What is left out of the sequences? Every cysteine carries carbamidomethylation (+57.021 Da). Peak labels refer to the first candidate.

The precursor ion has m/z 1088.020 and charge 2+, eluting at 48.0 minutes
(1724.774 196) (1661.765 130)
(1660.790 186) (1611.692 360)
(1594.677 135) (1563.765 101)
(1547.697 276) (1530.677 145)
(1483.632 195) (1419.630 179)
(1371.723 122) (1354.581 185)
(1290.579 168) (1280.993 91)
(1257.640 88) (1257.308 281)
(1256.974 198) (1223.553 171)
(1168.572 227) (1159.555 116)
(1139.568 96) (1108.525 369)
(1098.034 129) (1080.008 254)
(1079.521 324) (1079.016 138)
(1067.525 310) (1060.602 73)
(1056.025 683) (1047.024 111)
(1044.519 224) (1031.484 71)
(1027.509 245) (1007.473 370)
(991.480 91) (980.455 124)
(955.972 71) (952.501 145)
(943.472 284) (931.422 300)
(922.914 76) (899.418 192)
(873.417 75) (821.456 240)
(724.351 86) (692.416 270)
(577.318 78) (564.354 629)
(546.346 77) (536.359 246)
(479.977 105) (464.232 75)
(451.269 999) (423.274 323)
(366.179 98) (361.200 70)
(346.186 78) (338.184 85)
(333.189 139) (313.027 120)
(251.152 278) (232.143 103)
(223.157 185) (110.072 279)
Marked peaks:
y(2)+ +GR	232.143
y(3)+ +T	333.189
y(4)+ +M	464.232
y(5)+ +L	577.318
y(6)+ +M(ox)	724.351
y(9)+ +PGE	1007.473
y(10)+ +T	1108.525
y(11)+ +D	1223.553
y(12)+ +M	1354.581
y(13)+ +E	1483.632
y(14)+ +Q	1611.692
y(15)+ +I	1724.774
y(16)++ +H	931.422
y(18)++ +SI	1031.484
b(4)+	451.269
b(5)+ +I	564.354
b(6)+ +Q	692.416
b(7)+ +E	821.456
b(8)+ +M	952.501
b(9)+ +D	1067.525
b(10)+ +T	1168.572
y(9)-CH4SO+	943.472
y(10)-CH4SO+	1044.519
y(11)-CH4SO+	1159.555
y(13)-CH4SO+	1419.630
y(14)-CH4SO+	1547.697
y(14)-NH3+	1594.677
y(16)-CH4SO++	899.418
y(16)-NH3++	922.914
b(5)-H2O+	546.346
a(4)+	423.274
a(5)+	536.359
prec-CH4SO++	1056.025
prec-H2O++	1079.016
prec-NH3++	1079.521
internal IH-CO	223.157
internal IH	251.152
internal SIH	338.184
imm. H	110.072
ID: ISIHIQEMDTPGEM(ox)LMTGR
Match confidence: 0.99
Formula: C90H151N25O31S3
Share of listed intensity explained: 75%
Bonds covered: 14 of 18
Protein match: Myosin light chain kinase 3 (MYLK3, Q32MK0)
Location: 335-353
Observed mass: 2174.025 Da
Order not fixed by the main ion series: S2-I3, P11-E13, G18-R19

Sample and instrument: Sample: Homo sapiens. enzyme=trypsin. Ions fragmented via HCD.